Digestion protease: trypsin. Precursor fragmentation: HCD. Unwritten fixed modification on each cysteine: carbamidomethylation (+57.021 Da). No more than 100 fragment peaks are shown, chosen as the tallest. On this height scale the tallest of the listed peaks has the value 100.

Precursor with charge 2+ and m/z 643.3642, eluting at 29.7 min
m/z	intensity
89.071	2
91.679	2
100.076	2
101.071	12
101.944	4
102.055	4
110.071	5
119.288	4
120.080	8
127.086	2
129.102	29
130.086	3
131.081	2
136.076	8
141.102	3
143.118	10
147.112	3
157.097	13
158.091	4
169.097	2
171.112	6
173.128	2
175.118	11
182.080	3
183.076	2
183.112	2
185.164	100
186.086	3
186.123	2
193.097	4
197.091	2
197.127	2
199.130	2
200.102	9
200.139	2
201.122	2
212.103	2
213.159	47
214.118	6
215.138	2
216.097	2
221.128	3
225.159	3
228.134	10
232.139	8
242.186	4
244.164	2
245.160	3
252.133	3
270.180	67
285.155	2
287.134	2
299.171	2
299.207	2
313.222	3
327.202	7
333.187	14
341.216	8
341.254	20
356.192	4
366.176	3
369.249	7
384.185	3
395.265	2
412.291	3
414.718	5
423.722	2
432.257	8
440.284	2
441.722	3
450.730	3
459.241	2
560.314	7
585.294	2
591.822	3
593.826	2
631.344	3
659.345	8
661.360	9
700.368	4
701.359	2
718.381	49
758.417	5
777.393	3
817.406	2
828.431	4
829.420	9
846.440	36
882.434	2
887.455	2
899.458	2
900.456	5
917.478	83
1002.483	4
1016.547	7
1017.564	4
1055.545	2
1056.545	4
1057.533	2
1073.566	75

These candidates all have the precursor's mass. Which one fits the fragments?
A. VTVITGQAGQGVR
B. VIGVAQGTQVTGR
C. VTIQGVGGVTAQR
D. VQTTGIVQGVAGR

B; VIGVAQGTQVTGR.

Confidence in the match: 0.99
Interpreted peaks: Imm-Q 101.071, internal GV-28 129.102, internal IG-28 143.118, internal GV 157.097, y1-17 158.091, internal IG 171.112, internal VT-28 173.128, y1 175.118, internal VT-18 183.112, a2 185.164, internal QG 186.086, internal AQ 200.102, internal QV-28 200.139, internal VT 201.122, b2 213.159, internal QV 228.134, y2 232.139, a3 242.186, b3 270.180, internal QGT 287.134, internal VAQ 299.171, y3 333.187, internal IGVA 341.216, a4 341.254, internal GVAQ 356.192, b4 369.249, a5 412.291, y8-18(2+) 414.718, y8(2+) 423.722, y4 432.257, b5 440.284, y9-17(2+) 450.730, y9(2+) 459.241, y5 560.314, y12(2+) 593.826, y6 661.360, y7-18 700.368, y7-17 701.359, y7 718.381, y8-18 828.431, y8-17 829.420, y8 846.440, y9-18 899.458, y9-17 900.456, y9 917.478, y10 1016.547, y11-17 1056.545, y11 1073.566